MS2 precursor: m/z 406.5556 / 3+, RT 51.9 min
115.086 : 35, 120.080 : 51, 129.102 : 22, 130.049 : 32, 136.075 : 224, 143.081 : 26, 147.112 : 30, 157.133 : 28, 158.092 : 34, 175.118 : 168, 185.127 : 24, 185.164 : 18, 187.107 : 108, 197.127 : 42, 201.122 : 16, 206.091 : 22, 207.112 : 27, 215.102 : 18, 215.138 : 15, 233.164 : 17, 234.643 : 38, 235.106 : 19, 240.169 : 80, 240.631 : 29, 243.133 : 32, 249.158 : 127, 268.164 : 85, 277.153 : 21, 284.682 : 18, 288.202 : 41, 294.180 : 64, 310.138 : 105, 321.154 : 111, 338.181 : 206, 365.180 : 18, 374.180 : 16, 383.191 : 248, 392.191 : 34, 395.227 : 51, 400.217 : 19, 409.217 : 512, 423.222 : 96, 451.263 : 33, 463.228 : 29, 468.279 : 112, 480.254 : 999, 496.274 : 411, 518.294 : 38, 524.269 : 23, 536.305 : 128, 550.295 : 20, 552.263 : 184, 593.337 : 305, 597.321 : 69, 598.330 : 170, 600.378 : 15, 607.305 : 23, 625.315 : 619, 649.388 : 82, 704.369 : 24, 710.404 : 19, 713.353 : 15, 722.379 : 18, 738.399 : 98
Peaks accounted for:
120.080 → F immonium
136.075 → Y immonium
157.133 → a2
158.092 → y1-NH3
175.118 → y1
185.127 → b2
321.154 → y2-NH3
338.181 → y2
392.191 → y3-NH3
409.217 → b4
Suggested sequence: LAHSFRPAYR
Match confidence: fairly high, 85%
Next best: -
Molecular formula: C56H84N18O13
Species: Homo sapiens
Observed mass: 1216.645 Da

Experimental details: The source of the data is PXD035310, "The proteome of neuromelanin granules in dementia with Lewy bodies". The sample comes from Homo sapiens. The proteins underwent trypsin digestion. Fragmentation by HCD; spectra measured on Orbitrap Fusion Lumos.